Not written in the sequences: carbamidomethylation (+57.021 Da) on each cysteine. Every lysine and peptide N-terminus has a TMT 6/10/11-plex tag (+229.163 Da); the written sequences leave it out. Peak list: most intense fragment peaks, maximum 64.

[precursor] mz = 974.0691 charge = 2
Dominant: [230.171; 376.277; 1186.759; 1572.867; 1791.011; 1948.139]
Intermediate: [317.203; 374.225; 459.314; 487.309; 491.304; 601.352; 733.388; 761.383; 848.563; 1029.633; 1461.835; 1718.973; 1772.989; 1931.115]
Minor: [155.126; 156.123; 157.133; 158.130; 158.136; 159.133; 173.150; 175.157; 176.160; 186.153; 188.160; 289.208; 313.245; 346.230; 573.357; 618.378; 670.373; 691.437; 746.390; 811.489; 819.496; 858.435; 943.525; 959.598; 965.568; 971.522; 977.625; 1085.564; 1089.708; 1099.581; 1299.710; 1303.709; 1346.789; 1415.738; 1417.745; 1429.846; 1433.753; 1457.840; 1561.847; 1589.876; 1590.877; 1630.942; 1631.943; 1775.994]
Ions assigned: 376.277 -> y1, 491.304 -> y2, 848.563 -> y3, 1089.708 -> y5, 1186.759 -> y6, 1346.789 -> y7, 1630.942 -> y10, 317.203 -> b1, 374.225 -> b2, 487.309 -> b3, 601.352 -> b4, 761.383 -> b5, 858.435 -> b6, 971.522 -> b7, 1099.581 -> b8, 959.598 -> y4-NH3, 289.208 -> a1, 346.230 -> a2, 459.314 -> a3, 573.357 -> a4, 733.388 -> a5, 943.525 -> a7, 811.489 -> int PIQKD, 230.171 -> cleaved tag, 1631.943 -> y10 M+1
Top hit: SGINCPIQKDK
How sure: confident
Competing matches: none found
Mods: only the fixed ones
Elemental formula: C76[13C]12H150N19[15N]3O24S
Calculated monoisotopic mass: 1946.1228 Da
Explained intensity: 45%
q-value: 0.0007
Order not shown by the fragments: none

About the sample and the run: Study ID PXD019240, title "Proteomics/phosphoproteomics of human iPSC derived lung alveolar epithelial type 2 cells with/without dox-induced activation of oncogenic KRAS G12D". Sample origin: Homo sapiens. Sample conditions: strain: iPSC line with NKX2-1 GFP and SFTPC tdTomato reporters; material: iPSC-derived alveolar epithelial type 2 cells; genotype: doxycycline-inducible KRAS G12D in AAVS1; extract: whole proteome; tmt mix: doxycycline vs vehicle. Peptides were generated by digestion with trypsin. Tandem mass spectra were obtained on Q Exactive HF-X. Multiply charged fragments may be listed at their singly charged m/z, since the data were charge-deconvoluted.